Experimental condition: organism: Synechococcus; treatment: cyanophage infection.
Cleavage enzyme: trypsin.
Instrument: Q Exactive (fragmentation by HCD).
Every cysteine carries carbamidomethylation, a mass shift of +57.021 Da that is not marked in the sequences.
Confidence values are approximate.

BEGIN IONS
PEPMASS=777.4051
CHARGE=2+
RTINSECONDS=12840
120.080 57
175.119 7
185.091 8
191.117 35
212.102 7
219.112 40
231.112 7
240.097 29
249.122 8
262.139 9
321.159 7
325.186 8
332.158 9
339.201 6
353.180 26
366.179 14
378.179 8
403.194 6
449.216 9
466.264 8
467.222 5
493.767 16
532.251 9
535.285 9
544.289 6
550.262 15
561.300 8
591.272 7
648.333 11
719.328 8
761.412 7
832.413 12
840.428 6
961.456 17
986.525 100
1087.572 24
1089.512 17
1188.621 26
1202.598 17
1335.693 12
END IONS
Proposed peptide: AFFTTPQLSWIDK - 99%
PTMs: none | Elemental formula: C75H108N16O20 | Bonds covered: 8 of 12 | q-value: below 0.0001 | Order not shown by the fragments: A1-F2, P6-Q7, W10-I11, D12-K13
Matched peaks: 262.14 is y2+ +DK, 561.30 is y4+ +WI, 648.33 is y5+ +S, 761.41 is y6+ +L, 986.53 is y8+ +PQ, 493.77 is y8++, 1087.57 is y9+ +T, 544.29 is y9++, 1188.62 is y10+ +T, 1335.69 is y11+ +F, 219.11 is b2+ +AF, 366.18 is b3+ +F, 467.22 is b4+ +T, 535.29 is y9-H2O++, 449.22 is b4-H2O+, 550.26 is b5-H2O+, 191.12 is a2+, 231.11 is FT-H2O internal, 249.12 is FT internal, 339.20 is PQL internal, 120.08 is immonium F